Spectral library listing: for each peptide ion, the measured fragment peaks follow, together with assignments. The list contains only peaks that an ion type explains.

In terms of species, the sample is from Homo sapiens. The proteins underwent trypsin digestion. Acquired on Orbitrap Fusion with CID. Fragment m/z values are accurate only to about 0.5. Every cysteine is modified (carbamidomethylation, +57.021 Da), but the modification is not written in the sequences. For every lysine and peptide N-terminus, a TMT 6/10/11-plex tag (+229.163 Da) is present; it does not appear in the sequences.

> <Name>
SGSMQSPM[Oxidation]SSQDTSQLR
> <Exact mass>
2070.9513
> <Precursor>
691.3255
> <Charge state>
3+
mass & Relative & annotation \\
949.43 & 25 & b16++ \\
847.57 & 12 & y7 \\
808.31 & 9 & b6 isotope \\
807.26 & 47 & b6 \\
789.25 & 12 & b6-H2O \\
785.40 & 22 & b13++ \\
721.36 & 3 & b5 isotope \\
720.26 & 20 & b5 \\
719.26 & 14 & y6 \\
676.96 & 21 & y12++ \\
633.43 & 100 & y11++ \\
624.63 & 17 & y11-H2O++ or y11-NH3++ \\
605.53 & 2 & y5 isotope \\
604.37 & 15 & y5 \\
592.49 & 9 & b4 \\
569.96 & 4 & b9++ \\
526.42 & 10 & b8++ \\
517.38 & 9 & b8-H2O++ \\
511.38 & 3 & y9++ \\
504.35 & 2 & y4 isotope \\
503.29 & 12 & y4 \\
461.38 & 3 & b3 \\
416.28 & 4 & y3 \\
288.21 & 6 & y2 \\
Probability correct: 0.99

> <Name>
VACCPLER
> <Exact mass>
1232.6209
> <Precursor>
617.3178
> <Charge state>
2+
mass & Relative & annotation \\
1059.44 & 77 & b7 \\
931.44 & 4 & b6 isotope \\
930.30 & 34 & b6 \\
905.35 & 100 & y7 \\
835.40 & 5 & y6 isotope \\
834.25 & 27 & y6 \\
721.33 & 8 & b4 isotope \\
720.24 & 73 & b4 \\
692.28 & 15 & a4 \\
674.28 & 12 & y5 \\
608.51 & 83 & precursor-H2O++ \\
560.24 & 31 & b3 \\
532.20 & 7 & a3 \\
514.27 & 18 & y4 \\
497.26 & 11 & y4-NH3 \\
417.31 & 5 & y3 \\
329.28 & 39 & b1 \\
301.29 & 21 & a1 \\
287.17 & 5 & y2-NH3 \\
175.12 & 4 & y1 \\
Probability correct: 0.99

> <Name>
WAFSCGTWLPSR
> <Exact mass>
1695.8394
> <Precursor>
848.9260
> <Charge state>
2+
mass & Relative & annotation \\
1338.43 & 79 & b9 \\
1282.28 & 29 & y11 isotope \\
1281.34 & 100 & y11 \\
1225.28 & 40 & b8 \\
1211.19 & 20 & y10 isotope \\
1210.24 & 69 & y10 \\
1207.28 & 14 & b8-H2O \\
1063.44 & 75 & y9 \\
1039.20 & 35 & b7 \\
977.19 & 16 & y8 isotope \\
976.08 & 26 & y8 \\
881.35 & 15 & b5 \\
863.08 & 11 & b5-H2O \\
839.83 & 57 & precursor-H2O++ \\
799.24 & 13 & y7-NH3 \\
721.22 & 18 & b4 \\
658.32 & 15 & y5 \\
634.35 & 29 & b3 \\
487.26 & 41 & b2 \\
472.16 & 10 & y4 \\
359.16 & 26 & y3 \\
Probability correct: 0.99

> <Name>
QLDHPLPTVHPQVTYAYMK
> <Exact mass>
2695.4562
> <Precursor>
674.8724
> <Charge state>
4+
mass & Relative & annotation \\
1095.90 & 17 & b17++ \\
1014.44 & 28 & b16++ \\
1005.21 & 18 & b16-H2O++ or y6 \\
987.97 & 28 & y15++ \\
978.76 & 8 & b15++ or y15-H2O++ \\
939.14 & 5 & y14++ \\
934.44 & 3 & b6 isotope \\
933.36 & 9 & b6 \\
905.32 & 6 & y5 isotope \\
904.31 & 11 & y5 \\
897.18 & 4 & b14++ \\
882.83 & 100 & y13++ \\
741.36 & 27 & y4 \\
733.83 & 3 & y10++ \\
724.46 & 11 & b4 isotope \\
723.34 & 35 & b4 \\
705.36 & 8 & b4-H2O \\
684.73 & 34 & b10++ \\
665.58 & 17 & y9++ \\
616.19 & 9 & b9++ \\
598.65 & 31 & b14+++ \\
565.10 & 32 & b13+++ \\
467.62 & 39 & b6++ \\
377.44 & 5 & y1 isotope \\
376.47 & 30 & y1 \\
Probability correct: 0.99